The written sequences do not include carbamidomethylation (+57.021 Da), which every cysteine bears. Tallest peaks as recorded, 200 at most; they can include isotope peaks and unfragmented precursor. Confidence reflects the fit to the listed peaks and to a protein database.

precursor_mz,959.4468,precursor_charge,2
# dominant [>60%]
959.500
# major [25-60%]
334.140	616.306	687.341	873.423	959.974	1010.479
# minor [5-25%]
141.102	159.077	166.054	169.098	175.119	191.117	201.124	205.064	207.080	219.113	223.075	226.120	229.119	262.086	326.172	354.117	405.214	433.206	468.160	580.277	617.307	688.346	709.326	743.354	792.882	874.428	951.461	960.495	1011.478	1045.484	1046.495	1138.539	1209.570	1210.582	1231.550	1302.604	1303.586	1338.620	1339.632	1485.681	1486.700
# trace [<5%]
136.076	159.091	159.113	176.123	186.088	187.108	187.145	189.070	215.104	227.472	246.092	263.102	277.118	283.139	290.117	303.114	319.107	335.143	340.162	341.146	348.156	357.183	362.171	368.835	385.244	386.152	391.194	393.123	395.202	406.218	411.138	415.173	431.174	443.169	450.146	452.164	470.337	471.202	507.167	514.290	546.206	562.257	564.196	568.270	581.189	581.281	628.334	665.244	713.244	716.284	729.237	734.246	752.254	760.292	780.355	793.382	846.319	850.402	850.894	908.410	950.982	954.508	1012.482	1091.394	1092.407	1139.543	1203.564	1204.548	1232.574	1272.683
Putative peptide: AFDVFEAQHWAPQSER
Confidence in the match: confident, 99%
Lower-ranked matches: none found
Modified residues: none | Elemental formula: C87H120N24O26 | Monoisotopic mass: 1916.8806 Da | Mass error: -0.8 ppm | Source protein: 4-alpha-glucanotransferase (malQ, Q1CYD7) | Location: 125-140 | Residues the ladder does not order: A1-F2, P12-Q13, S14-E15
Matched peaks: 141.102 = int AP-CO | 159.091 = W immonium | 169.098 = int AP | 175.119 = y(1)+ | 176.123 = y(1)+ M+1 | 187.108 = int DV-CO | 191.117 = a(2)+ | 215.104 = int DV | 219.113 = b(2)+ | 226.120 = int PQ | 263.102 = int FD | 277.118 = int FE | 334.140 = b(3)+ | 335.143 = b(3)+ M+1 | 348.156 = int FEA | 362.171 = int FDV | 391.194 = y(3)+ | 405.214 = a(4)+ | 406.218 = a(4)+ M+1 | 433.206 = b(4)+ | 580.277 = b(5)+ | 581.281 = b(5)+ M+1 | 616.306 = y(5)+ | 617.307 = y(5)+ M+1 | 687.341 = y(6)+ | 688.346 = y(6)+ M+1 | 709.326 = b(6)+ | 743.354 = y(12)++ | 780.355 = b(7)+ | 792.882 = y(13)++ | 793.382 = y(13)++ M+1 | 850.402 = y(14)++ | 873.423 = y(7)+ | 874.428 = y(7)+ M+1 | 908.410 = b(8)+ | 1010.479 = y(8)+ | 1011.478 = y(8)+ M+1 | 1012.482 = y(8)+ M+2 | 1045.484 = b(9)+ | 1046.495 = b(9)+ M+1 | 1138.539 = y(9)+ | 1139.543 = y(9)+ M+1 | 1203.564 = a(10)+ | 1209.570 = y(10)+ | 1210.582 = y(10)+ M+1 | 1231.550 = b(10)+ | 1302.604 = b(11)+ | 1338.620 = y(11)+ | 1339.632 = y(11)+ M+1 | 1485.681 = y(12)+

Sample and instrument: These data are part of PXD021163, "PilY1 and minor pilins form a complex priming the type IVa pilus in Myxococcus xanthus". The sample was obtained from Myxococcus xanthus DK 1622. Experimental condition: strain: DK1622 derivative. Proteins were cut into peptides with trypsin. Measured on Q Exactive.